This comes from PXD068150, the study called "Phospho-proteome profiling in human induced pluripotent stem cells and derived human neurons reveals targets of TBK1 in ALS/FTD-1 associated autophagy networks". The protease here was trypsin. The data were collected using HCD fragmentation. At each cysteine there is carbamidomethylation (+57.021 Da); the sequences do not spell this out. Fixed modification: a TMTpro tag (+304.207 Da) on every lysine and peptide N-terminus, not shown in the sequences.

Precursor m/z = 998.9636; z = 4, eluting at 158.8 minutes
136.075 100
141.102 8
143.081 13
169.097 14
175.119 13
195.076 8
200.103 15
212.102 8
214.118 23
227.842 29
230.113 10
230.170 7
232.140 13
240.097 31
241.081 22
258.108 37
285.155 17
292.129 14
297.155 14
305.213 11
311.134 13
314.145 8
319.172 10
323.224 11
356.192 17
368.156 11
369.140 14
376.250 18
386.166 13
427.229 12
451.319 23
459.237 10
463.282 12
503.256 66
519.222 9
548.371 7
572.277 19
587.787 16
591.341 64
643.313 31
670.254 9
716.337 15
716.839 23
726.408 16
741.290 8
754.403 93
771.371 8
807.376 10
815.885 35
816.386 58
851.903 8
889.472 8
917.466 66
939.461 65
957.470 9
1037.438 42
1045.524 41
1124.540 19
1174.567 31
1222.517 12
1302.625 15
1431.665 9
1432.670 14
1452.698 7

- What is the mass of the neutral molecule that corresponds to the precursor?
  3991.825 Da; that is (m/z − 1.00728) times 4.

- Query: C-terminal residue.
  R (arginine).

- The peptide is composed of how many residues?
  Peptide length = 36 residues.

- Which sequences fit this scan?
  ASQYYQEQEQAAAAAAAASTQAQQGQPAQAS(+79.97)PSSGR
Confidence: confident

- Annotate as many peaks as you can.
  m/z 136.075: imm(Y)
m/z 141.102: int. PA-28
m/z 143.081: int. AA
m/z 169.097: int. PA
m/z 175.119: y1
m/z 200.103: int. QA
m/z 212.102: int. TQ-18
m/z 214.118: int. AAA
m/z 230.113: int. TQ
m/z 232.140: y2
m/z 240.097: int. QE-18
m/z 258.108: int. QE
m/z 285.155: int. AAAA
m/z 292.129: int. QY
m/z 297.155: int. QPA
m/z 305.213: whole tag
m/z 314.145: int. QQG
m/z 319.172: y3
m/z 368.156: int. QEQ-18
m/z 376.250: b1
m/z 386.166: int. QEQ
m/z 463.282: b2
m/z 503.256: y5
m/z 519.222: y10^2
m/z 572.277: y6-98
m/z 591.341: b3
m/z 643.313: y7-98
m/z 670.254: y6
m/z 726.408: a4
m/z 741.290: y7
m/z 754.403: b4
m/z 771.371: y8-98
m/z 889.472: a5
m/z 917.466: b5
m/z 939.461: y10-98
m/z 1037.438: y10
m/z 1045.524: b6
m/z 1124.540: y12-98
m/z 1174.567: b7
m/z 1222.517: y12
m/z 1302.625: b8
m/z 1431.665: b9
m/z 1432.670: b9 iso1